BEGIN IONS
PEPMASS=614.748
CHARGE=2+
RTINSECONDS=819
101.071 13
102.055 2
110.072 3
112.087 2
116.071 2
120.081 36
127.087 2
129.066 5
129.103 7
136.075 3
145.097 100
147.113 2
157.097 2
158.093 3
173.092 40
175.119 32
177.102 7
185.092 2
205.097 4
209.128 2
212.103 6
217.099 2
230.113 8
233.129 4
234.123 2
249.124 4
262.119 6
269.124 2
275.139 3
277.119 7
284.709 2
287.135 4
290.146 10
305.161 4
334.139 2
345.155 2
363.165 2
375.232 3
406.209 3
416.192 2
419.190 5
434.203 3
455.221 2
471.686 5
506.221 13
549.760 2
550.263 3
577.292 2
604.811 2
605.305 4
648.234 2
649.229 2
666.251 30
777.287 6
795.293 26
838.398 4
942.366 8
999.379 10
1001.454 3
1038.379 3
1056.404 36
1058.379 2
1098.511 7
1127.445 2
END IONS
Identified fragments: y(1) (175.119) | y(2) (290.146) | y(3) (419.190) | y(4) (506.221) | y(5) (666.251) | y(6) (795.293) | y(7) (942.366) | y(7)++ (471.686) | y(8) (999.379) | y(9) (1056.404) | y(10) (1127.445) | b(2) (173.092) | b(3) (230.113) | b(4) (287.135) | b(5) (434.203) | y(1)-NH3 (158.093) | y(5)-NH3 (649.229) | y(6)-H2O (777.287) | b(3)-H2O (212.103) | b(4)-H2O (269.124) | b(5)-H2O (416.192) | a(2) (145.097) | a(5) (406.209) | internal AG-CO (101.071) | internal AG (129.066) | internal GF-CO (177.102) | internal GF (205.097) | internal FE-CO (249.124) | internal GGF (262.119) | internal FE (277.119) | internal GFE (334.139) | imm E (102.055) | imm R-NH3 (112.087) | imm F (120.081)
Match: TAGGFEC[+57.0215]SEDR
Match confidence: firm
Calculated mass: 1227.4826 Da
Cleavages seen: 10 of 10
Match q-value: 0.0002
Measured neutral mass: 1227.481 Da

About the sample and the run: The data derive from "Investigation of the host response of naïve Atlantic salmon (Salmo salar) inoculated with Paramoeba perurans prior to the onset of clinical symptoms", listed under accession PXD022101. Sample: Salmo salar. Sample conditions: material: blood serum. Cleaved with trypsin. Measured on Q Exactive (HCD).